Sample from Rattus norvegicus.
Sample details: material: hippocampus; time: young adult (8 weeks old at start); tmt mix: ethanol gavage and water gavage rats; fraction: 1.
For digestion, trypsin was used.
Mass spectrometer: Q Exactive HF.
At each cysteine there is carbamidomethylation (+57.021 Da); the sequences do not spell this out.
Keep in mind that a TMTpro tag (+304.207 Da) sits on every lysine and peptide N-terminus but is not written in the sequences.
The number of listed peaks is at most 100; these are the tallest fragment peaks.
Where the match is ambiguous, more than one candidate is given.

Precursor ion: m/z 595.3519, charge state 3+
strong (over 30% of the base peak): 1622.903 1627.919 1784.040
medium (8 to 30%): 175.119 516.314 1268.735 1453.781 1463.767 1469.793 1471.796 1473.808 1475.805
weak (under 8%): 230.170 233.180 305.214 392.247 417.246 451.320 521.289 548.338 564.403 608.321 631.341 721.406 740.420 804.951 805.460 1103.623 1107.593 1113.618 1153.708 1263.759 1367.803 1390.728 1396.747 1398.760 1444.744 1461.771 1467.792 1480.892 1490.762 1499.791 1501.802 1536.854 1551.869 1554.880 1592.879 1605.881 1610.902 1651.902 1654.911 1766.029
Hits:
#1 SESLKDVLER | very strong, 99%
Molecular formula: C65[13C]14H136N16[15N]4O25 | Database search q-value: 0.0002 | Taxon: Rattus norvegicus | Measured neutral mass: 1783.034 Da
Labelled peaks: 175.119 [y1], 305.214 [cleaved tag], 392.247 [b1], 417.246 [y3], 516.314 [y4], 521.289 [b2], 608.321 [b3], 631.341 [y5], 721.406 [b4], 1153.708 [b5], 1263.759 [y8], 1268.735 [b6], 1367.803 [b7], 1480.892 [b8], 1784.040 [parent]